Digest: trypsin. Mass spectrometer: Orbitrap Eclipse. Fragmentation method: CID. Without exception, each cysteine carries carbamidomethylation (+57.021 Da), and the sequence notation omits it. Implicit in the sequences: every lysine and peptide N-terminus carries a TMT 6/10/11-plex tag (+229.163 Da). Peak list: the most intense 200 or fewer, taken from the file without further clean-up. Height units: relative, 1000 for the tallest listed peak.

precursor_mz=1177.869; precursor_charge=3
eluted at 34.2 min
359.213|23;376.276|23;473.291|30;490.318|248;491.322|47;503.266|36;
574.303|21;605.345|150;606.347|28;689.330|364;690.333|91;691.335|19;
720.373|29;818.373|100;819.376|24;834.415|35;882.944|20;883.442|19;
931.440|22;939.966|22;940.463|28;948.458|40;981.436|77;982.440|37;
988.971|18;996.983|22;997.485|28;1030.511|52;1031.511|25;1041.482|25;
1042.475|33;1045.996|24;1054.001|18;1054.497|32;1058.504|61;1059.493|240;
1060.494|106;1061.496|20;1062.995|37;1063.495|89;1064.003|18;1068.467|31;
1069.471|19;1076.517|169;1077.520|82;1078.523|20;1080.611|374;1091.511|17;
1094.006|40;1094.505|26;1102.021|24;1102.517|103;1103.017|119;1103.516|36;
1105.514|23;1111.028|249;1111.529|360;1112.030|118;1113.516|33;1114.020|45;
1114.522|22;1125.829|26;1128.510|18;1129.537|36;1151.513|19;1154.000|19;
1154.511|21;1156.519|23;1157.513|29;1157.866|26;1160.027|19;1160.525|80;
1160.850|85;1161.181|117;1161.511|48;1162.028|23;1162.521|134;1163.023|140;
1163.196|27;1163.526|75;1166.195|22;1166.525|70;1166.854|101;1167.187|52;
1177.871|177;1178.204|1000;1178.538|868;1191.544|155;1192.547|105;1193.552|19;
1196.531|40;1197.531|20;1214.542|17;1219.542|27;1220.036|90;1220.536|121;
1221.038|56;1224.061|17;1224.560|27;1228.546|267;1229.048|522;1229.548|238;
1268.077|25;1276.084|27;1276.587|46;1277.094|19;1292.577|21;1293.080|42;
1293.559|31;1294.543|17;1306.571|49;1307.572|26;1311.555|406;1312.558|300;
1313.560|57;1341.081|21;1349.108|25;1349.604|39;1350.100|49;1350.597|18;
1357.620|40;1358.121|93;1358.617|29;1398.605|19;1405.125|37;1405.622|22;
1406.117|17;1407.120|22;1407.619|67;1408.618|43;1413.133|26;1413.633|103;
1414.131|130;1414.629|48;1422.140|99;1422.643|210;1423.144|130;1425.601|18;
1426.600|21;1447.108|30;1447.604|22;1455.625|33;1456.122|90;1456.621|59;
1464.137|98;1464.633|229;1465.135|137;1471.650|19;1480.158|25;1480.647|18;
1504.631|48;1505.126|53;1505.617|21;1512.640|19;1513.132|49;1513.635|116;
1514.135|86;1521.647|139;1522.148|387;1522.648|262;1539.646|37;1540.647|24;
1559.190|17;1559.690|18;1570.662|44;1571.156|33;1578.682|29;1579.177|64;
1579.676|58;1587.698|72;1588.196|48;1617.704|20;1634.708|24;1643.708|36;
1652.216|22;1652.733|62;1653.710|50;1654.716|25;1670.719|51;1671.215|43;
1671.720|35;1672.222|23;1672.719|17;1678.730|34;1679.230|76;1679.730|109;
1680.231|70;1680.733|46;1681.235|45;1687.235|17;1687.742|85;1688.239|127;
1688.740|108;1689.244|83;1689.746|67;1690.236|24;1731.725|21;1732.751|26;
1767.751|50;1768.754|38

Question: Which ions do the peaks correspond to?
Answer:
  376.276 y1
  490.318 y2
  605.345 y3
  720.373 y4
  834.415 y5
  948.458 y6
  1076.517 y7
  1191.544 y8
  1306.571 y9
  1407.619 y10
  882.944 y11(2+)
  939.966 y12(2+)
  996.983 y13(2+)
  1054.001 y14(2+)
  1111.028 y15(2+)
  1276.084 y18(2+)
  1357.620 y19(2+)
  1422.140 y20(2+)
  359.213 b1
  503.266 b3
  574.303 b4
  689.330 b5
  818.373 b6
  981.436 b7
  1068.467 b8
  1196.531 b9
  1311.555 b10
  1425.601 b11
  1539.646 b12
  1062.995 b15(2+)
  1113.516 b16(2+)
  1228.546 b18(2+)
  1292.577 b19(2+)
  1464.137 b22(2+)
  1521.647 b23(2+)
  473.291 y2-NH3
  931.440 y6-NH3
  1058.504 y7-H2O
  1059.493 y7-NH3
  1102.021 y15-H2O(2+)
  1102.517 y15-NH3(2+)
  1160.027 y16-NH3(2+)
  1224.061 y17-NH3(2+)
  1349.108 y19-NH3(2+)
  1413.133 y20-H2O(2+)
  1413.633 y20-NH3(2+)
  1162.028 b17-H2O(2+)
  1162.521 b17-NH3(2+)
  1219.542 b18-H2O(2+)
  1220.036 b18-NH3(2+)
  1341.081 b20-NH3(2+)
  1455.625 b22-NH3(2+)
  1512.640 b23-H2O(2+)
  1513.132 b23-NH3(2+)
  1177.871 precursor(3+)
  491.322 y2+i
  606.347 y3+i
  690.333 b5+i
  691.335 b5+2i
  819.376 b6+i
  883.442 y11(2+)+i
  940.463 y12(2+)+i
  982.440 b7+i
  997.485 y13(2+)+i
  1054.497 y14(2+)+i
  1060.494 y7-NH3+i
  1061.496 y7-NH3+2i
  1063.495 b15(2+)+i
  1064.003 b15(2+)+2i
  1069.471 b8+i
  1077.520 y7+i
  1078.523 y7+2i
  1103.017 y15-NH3(2+)+i
  1103.516 y15-NH3(2+)+2i
  1111.529 y15(2+)+i
  1112.030 y15(2+)+2i
  1114.020 b16(2+)+i
  1114.522 b16(2+)+2i
  1163.023 b17-NH3(2+)+i
  1163.526 b17-NH3(2+)+2i
  1192.547 y8+i
  1193.552 y8+2i
  1197.531 b9+i
  1220.536 b18-NH3(2+)+i
  1221.038 b18-NH3(2+)+2i
  1224.560 y17-NH3(2+)+i
  1229.048 b18(2+)+i
  1229.548 b18(2+)+2i
  1276.587 y18(2+)+i
  1277.094 y18(2+)+2i
  1293.080 b19(2+)+i
  1307.572 y9+i
  1312.558 b10+i
  1313.560 b10+2i
  1349.604 y19-NH3(2+)+i
  1350.100 y19-NH3(2+)+2i
  1350.597 y19-NH3(2+)+3i
  1358.121 y19(2+)+i
  1358.617 y19(2+)+2i
  1408.618 y10+i
  1414.131 y20-NH3(2+)+i
  1414.629 y20-NH3(2+)+2i
  1422.643 y20(2+)+i
  1423.144 y20(2+)+2i
  1426.600 b11+i
  1456.122 b22-NH3(2+)+i
  1456.621 b22-NH3(2+)+2i
  1464.633 b22(2+)+i
  1465.135 b22(2+)+2i
  1513.635 b23-NH3(2+)+i
  1514.135 b23-NH3(2+)+2i
  1522.148 b23(2+)+i
  1522.648 b23(2+)+2i
  1540.647 b12+i

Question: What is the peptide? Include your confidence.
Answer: EGSADEYSQDNNNNKTDDQNNDDNK 0.99

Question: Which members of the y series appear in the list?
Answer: y1, y2, y3, y4, y5, y6, y7, y8, y9, y10, y11, y12, y13, y14, y15, y18, y19 and y20.

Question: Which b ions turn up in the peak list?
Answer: b1, b3, b4, b5, b6, b7, b8, b9, b10, b11, b12, b15, b16, b18, b19, b22 and b23.